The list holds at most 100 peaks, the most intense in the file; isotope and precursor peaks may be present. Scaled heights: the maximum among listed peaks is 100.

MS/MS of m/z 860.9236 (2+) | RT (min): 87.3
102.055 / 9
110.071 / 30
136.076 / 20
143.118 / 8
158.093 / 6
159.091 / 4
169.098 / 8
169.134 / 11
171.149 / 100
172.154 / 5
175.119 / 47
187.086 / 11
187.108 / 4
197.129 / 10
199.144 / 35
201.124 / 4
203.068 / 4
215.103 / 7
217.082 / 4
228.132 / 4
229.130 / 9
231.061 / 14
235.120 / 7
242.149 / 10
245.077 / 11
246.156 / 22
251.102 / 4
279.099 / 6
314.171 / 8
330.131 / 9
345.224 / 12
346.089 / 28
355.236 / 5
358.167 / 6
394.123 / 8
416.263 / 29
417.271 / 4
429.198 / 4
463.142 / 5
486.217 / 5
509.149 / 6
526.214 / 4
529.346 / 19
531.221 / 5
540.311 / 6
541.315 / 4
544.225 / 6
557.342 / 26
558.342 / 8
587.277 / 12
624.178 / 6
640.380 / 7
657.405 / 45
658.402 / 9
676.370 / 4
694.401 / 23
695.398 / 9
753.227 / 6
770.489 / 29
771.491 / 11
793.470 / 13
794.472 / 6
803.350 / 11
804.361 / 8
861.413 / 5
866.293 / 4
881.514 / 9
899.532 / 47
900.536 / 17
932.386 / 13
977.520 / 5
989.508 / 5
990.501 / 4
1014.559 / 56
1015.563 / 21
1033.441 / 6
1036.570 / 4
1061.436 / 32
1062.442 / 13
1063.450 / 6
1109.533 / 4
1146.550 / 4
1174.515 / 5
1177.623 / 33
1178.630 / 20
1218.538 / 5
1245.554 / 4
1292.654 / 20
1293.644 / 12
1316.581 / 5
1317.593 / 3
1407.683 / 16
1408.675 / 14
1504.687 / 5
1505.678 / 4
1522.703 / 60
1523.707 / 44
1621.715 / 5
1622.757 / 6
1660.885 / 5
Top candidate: VVDDDYDEIQIAVAR
Confidence: confident, 99%
Mods: none
Calculated monoisotopic mass: 1719.8315 Da
Mass error: +0.6 ppm
Explained intensity: 69%
Source protein: Molybdenum cofactor biosynthesis protein (JK351_04385, A0A8T5CVB5)
Labelled peaks:
mz,ion
171.149,a(2)
1522.703,y(13)
1014.559,y(9)
175.119,y(1)
899.532,y(8)
657.405,y(6)
1523.707,y(13) 13C
199.144,b(2)
1177.623,y(10)
416.263,y(4)
770.489,y(7)
346.089,int(DDD)
246.156,y(2)
1015.563,y(9) 13C
1178.630,y(10) 13C
1292.654,y(11)
136.076,imm(Y)
529.346,y(5)
900.536,y(8) 13C
1407.683,y(12)
1408.675,y(12) 13C
231.061,int(DD)
345.224,y(3)
245.077,int(DE)
771.491,y(7) 13C
242.149,int(IQ)
102.055,imm(E)
330.131,int(VDD)
229.130,y(2)-NH3
881.514,y(8)-H2O
314.171,b(3)
394.123,int(DDY)
215.103,int(VD)
640.380,y(6)-NH3
158.093,y(1)-NH3
509.149,int(DDDY)
544.225,b(5)
279.099,int(DY)
172.154,a(2) 13C
355.236,int(IQI)
1504.687,y(13)-H2O
486.217,int(DEIQ)
203.068,int(DD-CO)
429.198,b(4)
1505.678,y(13)-H2O 13C
187.108,int(VD-CO)
217.082,int(DE-CO)
251.102,int(DY-CO)
526.214,b(5)-H2O

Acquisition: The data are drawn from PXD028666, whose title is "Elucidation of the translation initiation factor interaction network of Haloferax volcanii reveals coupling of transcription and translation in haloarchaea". The sample derives from Haloferax volcanii. Nickel-chelating Sepharose affinity eluates dialyzed, trypsin digested, C18 desalted; nanoLC on 50 cm C18 column, Orbitrap Velos Pro, data-dependent CID or HCD MS/MS; Proteome Discoverer SEQUEST search. Recorded for this sample: material: cytoplasmic extract, nickel affinity eluate; extract: His6-tag co-affinity isolation, tryptic digest. The protease here was trypsin. Tandem mass spectra were obtained on LTQ Orbitrap Velos by means of HCD fragmentation.